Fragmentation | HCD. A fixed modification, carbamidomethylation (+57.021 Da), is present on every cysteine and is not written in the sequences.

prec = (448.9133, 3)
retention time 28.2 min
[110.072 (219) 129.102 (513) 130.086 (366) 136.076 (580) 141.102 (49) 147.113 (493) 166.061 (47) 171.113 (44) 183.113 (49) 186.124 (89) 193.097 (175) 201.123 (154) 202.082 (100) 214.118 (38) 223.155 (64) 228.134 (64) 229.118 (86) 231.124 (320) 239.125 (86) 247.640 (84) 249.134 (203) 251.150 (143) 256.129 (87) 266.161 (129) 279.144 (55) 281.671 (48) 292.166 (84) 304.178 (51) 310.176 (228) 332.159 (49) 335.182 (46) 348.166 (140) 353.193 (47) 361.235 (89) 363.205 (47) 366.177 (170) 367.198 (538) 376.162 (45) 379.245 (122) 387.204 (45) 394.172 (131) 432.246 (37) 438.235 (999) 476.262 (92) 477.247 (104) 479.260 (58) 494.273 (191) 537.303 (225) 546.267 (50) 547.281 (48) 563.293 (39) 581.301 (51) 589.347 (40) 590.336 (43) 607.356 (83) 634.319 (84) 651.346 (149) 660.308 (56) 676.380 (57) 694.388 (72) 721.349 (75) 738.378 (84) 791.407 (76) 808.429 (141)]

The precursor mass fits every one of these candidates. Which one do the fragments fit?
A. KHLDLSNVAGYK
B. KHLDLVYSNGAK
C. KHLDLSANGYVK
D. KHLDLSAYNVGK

(A)

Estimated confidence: almost certain
Fragment assignments: 438.235 is y4, 136.076 is immonium Y, 367.198 is y3, 129.102 is y1-H2O, 147.113 is y1, 130.086 is y1-NH3, 310.176 is y2, 537.303 is y5, 110.072 is immonium H, 249.134 is b2-NH3, 494.273 is b4, 366.177 is internal HLD, 201.123 is internal LS, 651.346 is y6, 251.150 is internal HL, 808.429 is b7, 266.161 is b2, 379.245 is b3, 477.247 is b4-NH3, 202.082 is internal SN, 476.262 is b4-H2O, 186.124 is internal NV-CO, 361.235 is b3-H2O, 229.118 is internal LD, 239.125 is b4-NH3²⁺, 292.166 is y2-H2O, 738.378 is y7, 247.640 is b4²⁺, 634.319 is y6-NH3, 607.356 is b5, 791.407 is b7-NH3, 721.349 is y7-NH3, 694.388 is b6, 228.134 is internal VAG, 223.155 is internal HL-CO, 479.260 is internal HLDL, 676.380 is b6-H2O, 304.178 is b5²⁺, 183.113 is internal LS-H2O, 171.113 is internal VA, 589.347 is b5-H2O, 214.118 is internal NV